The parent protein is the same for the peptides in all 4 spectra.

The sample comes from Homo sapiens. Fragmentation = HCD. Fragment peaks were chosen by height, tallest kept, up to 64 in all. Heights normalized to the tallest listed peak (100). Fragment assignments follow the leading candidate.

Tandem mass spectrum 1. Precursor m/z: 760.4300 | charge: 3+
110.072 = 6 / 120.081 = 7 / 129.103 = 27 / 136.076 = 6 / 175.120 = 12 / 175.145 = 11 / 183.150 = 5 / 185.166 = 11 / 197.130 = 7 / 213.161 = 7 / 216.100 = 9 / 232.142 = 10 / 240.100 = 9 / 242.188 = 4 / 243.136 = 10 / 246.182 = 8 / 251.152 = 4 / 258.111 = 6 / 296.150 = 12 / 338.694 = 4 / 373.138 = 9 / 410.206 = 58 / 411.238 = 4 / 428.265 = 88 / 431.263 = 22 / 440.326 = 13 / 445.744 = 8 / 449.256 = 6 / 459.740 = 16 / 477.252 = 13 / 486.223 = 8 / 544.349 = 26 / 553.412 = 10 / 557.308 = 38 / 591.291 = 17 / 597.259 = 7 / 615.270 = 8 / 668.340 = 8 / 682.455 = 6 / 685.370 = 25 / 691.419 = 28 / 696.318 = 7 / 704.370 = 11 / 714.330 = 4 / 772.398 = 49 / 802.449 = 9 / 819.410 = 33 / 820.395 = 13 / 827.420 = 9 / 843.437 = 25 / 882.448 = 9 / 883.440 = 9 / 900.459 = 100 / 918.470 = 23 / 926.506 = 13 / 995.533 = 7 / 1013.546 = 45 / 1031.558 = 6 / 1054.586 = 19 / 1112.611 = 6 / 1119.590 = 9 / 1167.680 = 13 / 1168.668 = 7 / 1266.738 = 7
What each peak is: 175.120 [y1] | 232.142 [y2] | 428.265 [y4] | 557.308 [y5] | 685.370 [y6] | 772.398 [y7] | 843.437 [y8] | 900.459 [y9] | 1013.546 [y10] | 1112.611 [y11] | 242.188 [b2] | 440.326 [b4] | 553.412 [b5] | 682.455 [b6] | 1054.586 [b9] | 1167.680 [b10] | 1266.738 [b11] | 926.506 [b17(2+)] | 411.238 [y4-NH3] | 668.340 [y6-NH3] | 882.448 [y9-H2O] | 883.440 [y9-NH3] | 995.533 [y10-H2O] | 185.166 [int. VI-CO] | 197.130 [int. PV] | 213.161 [int. VI] | 216.100 [int. SQ] | 240.100 [int. EQ-H2O] | 243.136 [int. IE] | 258.111 [int. EQ] | 373.138 [int. DEQ] | 486.223 [int. DEQL]
Suggested sequence: IKVVIEDEQLVLGASQEPVGR
Assignment confidence: 99%
Could also be: none

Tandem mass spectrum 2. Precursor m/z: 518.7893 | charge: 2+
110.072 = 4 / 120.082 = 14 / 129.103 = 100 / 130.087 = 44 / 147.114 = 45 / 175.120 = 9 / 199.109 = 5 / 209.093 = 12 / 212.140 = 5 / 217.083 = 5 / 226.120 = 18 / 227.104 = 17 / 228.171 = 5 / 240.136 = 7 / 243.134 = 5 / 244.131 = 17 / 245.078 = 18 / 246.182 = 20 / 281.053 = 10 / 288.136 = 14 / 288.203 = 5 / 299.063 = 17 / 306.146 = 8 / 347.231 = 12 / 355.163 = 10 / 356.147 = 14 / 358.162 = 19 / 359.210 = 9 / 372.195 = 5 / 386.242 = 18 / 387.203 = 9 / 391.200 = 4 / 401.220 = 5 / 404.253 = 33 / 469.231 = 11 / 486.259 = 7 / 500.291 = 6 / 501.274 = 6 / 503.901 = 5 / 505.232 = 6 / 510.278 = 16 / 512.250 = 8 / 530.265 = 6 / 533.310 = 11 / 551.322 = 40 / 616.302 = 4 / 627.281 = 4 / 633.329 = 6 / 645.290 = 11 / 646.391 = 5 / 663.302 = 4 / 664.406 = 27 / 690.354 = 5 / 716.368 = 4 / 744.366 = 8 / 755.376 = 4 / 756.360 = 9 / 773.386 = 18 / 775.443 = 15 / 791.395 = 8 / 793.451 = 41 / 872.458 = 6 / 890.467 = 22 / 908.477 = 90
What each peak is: 147.114 [y1] | 246.182 [y2] | 347.231 [y3] | 404.253 [y4] | 551.322 [y5] | 664.406 [y6] | 793.451 [y7] | 908.477 [y8] | 244.131 [b2] | 486.259 [b4] | 633.329 [b5] | 690.354 [b6] | 791.395 [b7] | 890.467 [b8] | 129.103 [y1-H2O] | 130.087 [y1-NH3] | 228.171 [y2-H2O] | 386.242 [y4-H2O] | 533.310 [y5-H2O] | 646.391 [y6-H2O] | 775.443 [y7-H2O] | 226.120 [b2-H2O] | 227.104 [b2-NH3] | 355.163 [b3-H2O] | 356.147 [b3-NH3] | 469.231 [b4-NH3] | 616.302 [b5-NH3] | 773.386 [b7-H2O] | 872.458 [b8-H2O] | 510.278 [precursor-NH3(2+)] | 217.083 [int. DE-CO] | 243.134 [int. EL] | 245.078 [int. DE] | 288.136 [int. FGT-H2O] | 306.146 [int. FGT] | 358.162 [int. DEL] | 505.232 [int. DELF] | 120.082 [immonium F]
Suggested sequence: KDELFGTVK
Assignment confidence: 99%
Could also be: none

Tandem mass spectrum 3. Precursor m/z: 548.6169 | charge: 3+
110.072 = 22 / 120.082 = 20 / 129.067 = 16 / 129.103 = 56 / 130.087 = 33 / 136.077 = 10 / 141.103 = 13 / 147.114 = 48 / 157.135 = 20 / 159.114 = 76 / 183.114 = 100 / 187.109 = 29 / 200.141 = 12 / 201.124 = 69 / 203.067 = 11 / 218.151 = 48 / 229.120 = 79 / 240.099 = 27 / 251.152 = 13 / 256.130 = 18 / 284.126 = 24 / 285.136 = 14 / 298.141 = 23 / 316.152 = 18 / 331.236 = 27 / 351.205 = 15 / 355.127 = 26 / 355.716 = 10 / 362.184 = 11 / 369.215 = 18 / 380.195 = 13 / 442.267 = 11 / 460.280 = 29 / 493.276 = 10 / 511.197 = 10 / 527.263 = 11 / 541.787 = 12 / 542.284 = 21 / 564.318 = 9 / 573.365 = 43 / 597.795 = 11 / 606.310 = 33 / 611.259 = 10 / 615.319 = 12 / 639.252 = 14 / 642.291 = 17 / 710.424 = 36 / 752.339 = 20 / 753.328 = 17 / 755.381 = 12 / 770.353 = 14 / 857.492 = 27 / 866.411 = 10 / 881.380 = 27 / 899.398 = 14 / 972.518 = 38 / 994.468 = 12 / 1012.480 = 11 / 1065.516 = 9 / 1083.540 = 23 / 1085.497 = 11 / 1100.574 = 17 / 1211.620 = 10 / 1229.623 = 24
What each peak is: 147.114 [y1] | 218.151 [y2] | 331.236 [y3] | 460.280 [y4] | 573.365 [y5] | 710.424 [y6] | 355.716 [y6(2+)] | 857.492 [y7] | 972.518 [y8] | 1100.574 [y9] | 1229.623 [y10] | 615.319 [y10(2+)] | 229.120 [b2] | 316.152 [b3] | 129.103 [y1-H2O] | 130.087 [y1-NH3] | 200.141 [y2-H2O] | 442.267 [y4-H2O] | 541.787 [y9-H2O(2+)] | 542.284 [y9-NH3(2+)] | 1211.620 [y10-H2O] | 606.310 [y10-H2O(2+)] | 298.141 [b3-H2O] | 201.124 [a2] | 159.114 [int. SV-CO] | 187.109 [int. SV] | 203.067 [int. DS] | 251.152 [int. HL] | 285.136 [int. FH] | 362.184 [int. HLE-H2O] | 380.195 [int. HLE] | 493.276 [int. HLEI] | 527.263 [int. FHLE] | 110.072 [immonium H] | 120.082 [immonium F]
Suggested sequence: LDSVEQDFHLEIAK
Assignment confidence: 99%
Could also be: none

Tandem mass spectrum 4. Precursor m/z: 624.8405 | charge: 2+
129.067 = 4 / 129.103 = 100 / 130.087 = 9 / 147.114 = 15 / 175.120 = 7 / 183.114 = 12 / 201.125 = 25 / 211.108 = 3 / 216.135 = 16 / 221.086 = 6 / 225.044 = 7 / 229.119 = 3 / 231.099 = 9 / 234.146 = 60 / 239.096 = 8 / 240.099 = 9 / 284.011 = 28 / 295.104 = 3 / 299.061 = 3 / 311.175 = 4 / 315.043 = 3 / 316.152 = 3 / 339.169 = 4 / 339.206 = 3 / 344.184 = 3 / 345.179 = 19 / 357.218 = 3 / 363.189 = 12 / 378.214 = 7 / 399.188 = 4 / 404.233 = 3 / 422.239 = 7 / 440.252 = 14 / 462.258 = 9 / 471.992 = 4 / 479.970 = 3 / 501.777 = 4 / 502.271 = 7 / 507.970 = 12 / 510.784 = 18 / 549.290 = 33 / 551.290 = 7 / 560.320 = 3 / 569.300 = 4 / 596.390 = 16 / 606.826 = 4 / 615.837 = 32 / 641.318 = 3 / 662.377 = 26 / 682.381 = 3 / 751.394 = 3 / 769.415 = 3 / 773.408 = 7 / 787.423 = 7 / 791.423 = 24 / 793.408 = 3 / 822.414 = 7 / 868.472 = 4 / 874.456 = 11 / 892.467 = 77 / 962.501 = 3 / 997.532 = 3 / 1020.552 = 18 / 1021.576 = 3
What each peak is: 147.114 [y1] | 234.146 [y2] | 363.189 [y3] | 462.258 [y4] | 549.290 [y5] | 662.377 [y6] | 791.423 [y7] | 892.467 [y8] | 1020.552 [y9] | 510.784 [y9(2+)] | 560.320 [y10(2+)] | 229.119 [b2] | 357.218 [b3] | 787.423 [b7] | 129.103 [y1-H2O] | 130.087 [y1-NH3] | 216.135 [y2-H2O] | 345.179 [y3-H2O] | 773.408 [y7-H2O] | 874.456 [y8-H2O] | 501.777 [y9-H2O(2+)] | 502.271 [y9-NH3(2+)] | 211.108 [b2-H2O] | 339.206 [b3-H2O] | 440.252 [b4-H2O] | 569.300 [b5-H2O] | 682.381 [b6-H2O] | 769.415 [b7-H2O] | 997.532 [b9-H2O] | 201.125 [a2] | 615.837 [precursor-H2O(2+)] | 231.099 [int. TE] | 316.152 [int. SVE] | 344.184 [int. TEI]
Suggested sequence: EVKTEISVESK
Assignment confidence: 99%
Could also be: none

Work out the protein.
Twinfilin-2 (TWF2, Q6IBS0).

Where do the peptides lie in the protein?
IKVVIEDEQLVLGASQEPVGR (28-48), KDELFGTVK (118-126), EVKTEISVESK (161-171), LDSVEQDFHLEIAK (280-293).

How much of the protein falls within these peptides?
That is 55 of 349 residues, so 16%.